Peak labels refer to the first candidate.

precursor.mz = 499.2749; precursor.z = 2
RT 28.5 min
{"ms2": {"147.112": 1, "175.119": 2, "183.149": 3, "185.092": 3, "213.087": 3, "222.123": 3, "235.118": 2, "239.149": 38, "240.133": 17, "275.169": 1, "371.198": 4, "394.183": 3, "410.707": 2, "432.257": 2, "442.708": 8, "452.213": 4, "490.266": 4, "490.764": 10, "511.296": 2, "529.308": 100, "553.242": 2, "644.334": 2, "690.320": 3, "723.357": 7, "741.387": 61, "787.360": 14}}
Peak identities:
- y5, 529.308
- y7, 741.387
- b2-18, 239.149
- b2-17, 240.133
- p-17^2, 490.764
- p-18^2, 490.266
- y7^2, 371.198
- b4-17, 452.213
- internal PD, 213.087
- internal PS, 185.092
- y6, 644.334
- y1, 175.119
- y5-18, 511.296
- y4, 432.257
Possible peptides:
- QKPDPSLGR | 0.99
Elemental formula: C42H72N14O14
Theoretical neutral mass: 996.5352 Da
Mass error: +0.0 ppm
Matched intensity: 84%
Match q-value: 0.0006
Order not shown by the fragments: Q1-K2, S6-G8

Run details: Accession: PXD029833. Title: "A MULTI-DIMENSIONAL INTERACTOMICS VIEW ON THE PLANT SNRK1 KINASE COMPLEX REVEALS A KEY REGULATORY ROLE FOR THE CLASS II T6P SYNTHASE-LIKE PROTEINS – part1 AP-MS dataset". Sample species: Arabidopsis thaliana. Proteolysis: trypsin.